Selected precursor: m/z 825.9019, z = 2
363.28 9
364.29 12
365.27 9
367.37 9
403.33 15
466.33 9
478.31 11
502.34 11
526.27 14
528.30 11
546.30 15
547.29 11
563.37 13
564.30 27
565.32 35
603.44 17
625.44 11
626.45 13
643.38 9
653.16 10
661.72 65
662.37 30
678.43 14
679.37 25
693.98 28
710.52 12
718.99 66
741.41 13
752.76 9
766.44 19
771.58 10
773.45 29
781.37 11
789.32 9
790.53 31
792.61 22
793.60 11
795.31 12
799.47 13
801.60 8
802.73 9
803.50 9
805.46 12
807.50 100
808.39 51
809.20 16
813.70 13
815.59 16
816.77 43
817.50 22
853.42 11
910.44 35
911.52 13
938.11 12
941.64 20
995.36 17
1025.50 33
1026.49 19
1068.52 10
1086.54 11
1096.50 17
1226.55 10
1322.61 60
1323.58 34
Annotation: y3 (403.33) | y4 (502.34) | y5 (603.44) | b6 (626.45) | y12²⁺ (661.72) | y13²⁺ (718.99) | b7 (741.41) | y6 (766.44) | b8-NH3 (781.37) | p-H2O²⁺ (816.77) | y7 (853.42) | y8 (910.44) | y8 isotope (911.52) | y9 (1025.50) | y9 isotope (1026.49) | y10 (1096.50) | y12 (1322.61) | y12 isotope (1323.58)
Proposed sequence: LTNPEADGSYTVEVR 99%
Modified residues: none; Formula: C70H111N19O27; Calculated mass: 1649.7897 Da; Precursor mass error: -0.3 ppm; Cleavages seen: 10 of 14; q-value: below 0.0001; Neutral mass: 1649.789 Da

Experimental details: The sample was prepared from Magallana gigas. The proteins had been digested by trypsin. Fragment m/z values are accurate only to about 0.5.